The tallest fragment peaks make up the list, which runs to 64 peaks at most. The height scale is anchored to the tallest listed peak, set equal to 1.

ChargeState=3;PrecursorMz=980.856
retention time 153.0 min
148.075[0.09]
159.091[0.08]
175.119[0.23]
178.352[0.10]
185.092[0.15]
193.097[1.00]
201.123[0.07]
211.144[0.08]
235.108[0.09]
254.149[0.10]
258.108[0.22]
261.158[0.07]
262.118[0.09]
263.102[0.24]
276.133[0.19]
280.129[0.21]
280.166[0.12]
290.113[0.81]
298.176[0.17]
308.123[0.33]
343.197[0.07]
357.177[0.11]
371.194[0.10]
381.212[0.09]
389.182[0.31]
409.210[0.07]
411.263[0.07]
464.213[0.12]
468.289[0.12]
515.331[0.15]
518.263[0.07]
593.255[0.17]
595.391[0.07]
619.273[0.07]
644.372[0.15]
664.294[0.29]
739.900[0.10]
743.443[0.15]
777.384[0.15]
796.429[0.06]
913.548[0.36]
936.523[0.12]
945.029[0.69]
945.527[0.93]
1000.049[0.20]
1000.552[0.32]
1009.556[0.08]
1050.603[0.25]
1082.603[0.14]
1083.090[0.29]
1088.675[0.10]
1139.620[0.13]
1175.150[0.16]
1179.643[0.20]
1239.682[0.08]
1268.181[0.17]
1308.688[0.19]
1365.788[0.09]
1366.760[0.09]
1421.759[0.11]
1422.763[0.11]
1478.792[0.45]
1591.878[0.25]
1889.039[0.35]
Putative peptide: [+57.0215]-YSVGEALFQPSILGLEEHGIVEQLVR 0.75
Measured neutral mass: 2939.546 Da
Assignments:
175.119  y1
515.331  y4
644.372  y5
743.443  y6
913.548  y8
1050.603  y9
1179.643  y10
1308.688  y11
1421.759  y12
1478.792  y13
739.900  y13++
1591.878  y14
1889.039  y17
945.029  y17++
308.123  b2
464.213  b4
593.255  b5
664.294  b6
777.384  b7
936.523  y17-NH3++
1000.049  y18-H2O++
1000.552  y18-NH3++
290.113  b2-H2O
389.182  b3-H2O
193.097  a1
280.129  a2
185.092  internal PS
201.123  internal SI
258.108  internal EQ
261.158  internal LF
276.133  internal FQ
280.166  internal PSI-H2O
298.176  internal PSI
357.177  internal VEQ
371.194  internal EQL
411.263  internal PSIL
945.527  y17++ isotope
1422.763  y12 isotope

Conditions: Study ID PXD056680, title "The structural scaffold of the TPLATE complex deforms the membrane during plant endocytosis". In terms of species, the sample is from Arabidopsis thaliana. Peptides were generated by digestion with trypsin.